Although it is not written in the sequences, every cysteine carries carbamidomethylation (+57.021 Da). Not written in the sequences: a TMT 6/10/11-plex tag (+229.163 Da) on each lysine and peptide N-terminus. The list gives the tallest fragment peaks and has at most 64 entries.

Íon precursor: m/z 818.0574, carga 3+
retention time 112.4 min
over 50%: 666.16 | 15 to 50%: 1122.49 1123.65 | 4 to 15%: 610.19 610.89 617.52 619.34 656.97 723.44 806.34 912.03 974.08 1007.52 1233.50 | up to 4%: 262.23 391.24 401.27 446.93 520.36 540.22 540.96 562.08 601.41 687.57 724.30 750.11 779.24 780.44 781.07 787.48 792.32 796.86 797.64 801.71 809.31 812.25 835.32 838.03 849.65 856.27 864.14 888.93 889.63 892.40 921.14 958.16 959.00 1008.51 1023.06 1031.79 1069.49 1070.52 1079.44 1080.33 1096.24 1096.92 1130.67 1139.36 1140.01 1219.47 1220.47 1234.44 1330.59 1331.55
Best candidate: EFLCLDDPPGPFDSLEESR [0.99]
Chemical formula: C105[13C]4H163N24[15N]O37S
Theoretical neutral mass: 2451.1467 Da
Precursor error: +1.5 ppm
Bonds covered: 10 of 18
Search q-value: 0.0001
Protein: Sorting nexin-16 (Snx16, Q8C080)
Protein positions: 209-227
Precursor neutral mass: 2451.150 Da
Stretches of unproven order: E1-F2, P9-G10, P11-L15, E17-R19
Fragment annotation: y3 = 391.24, y4 = 520.36, y11(2+) = 617.52, b3 = 619.34, y12-18(2+) = 656.97, y12(2+) = 666.16, y13(2+) = 723.44, b4 = 779.24, y14(2+) = 781.07, b5 = 892.40, y17(2+) = 974.08, b6 = 1007.52, b6 isotope = 1008.51, y9 = 1079.44, b7 = 1122.49, b7 isotope = 1123.65, y11 = 1233.50, y11 isotope = 1234.44, y12 = 1330.59

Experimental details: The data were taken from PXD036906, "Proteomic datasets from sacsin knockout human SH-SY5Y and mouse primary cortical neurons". The sample was prepared from Mus musculus. The sample was digested using trypsin. Method used for fragmentation: CID. The fragment scans are low resolution (about ±0.5 m/z).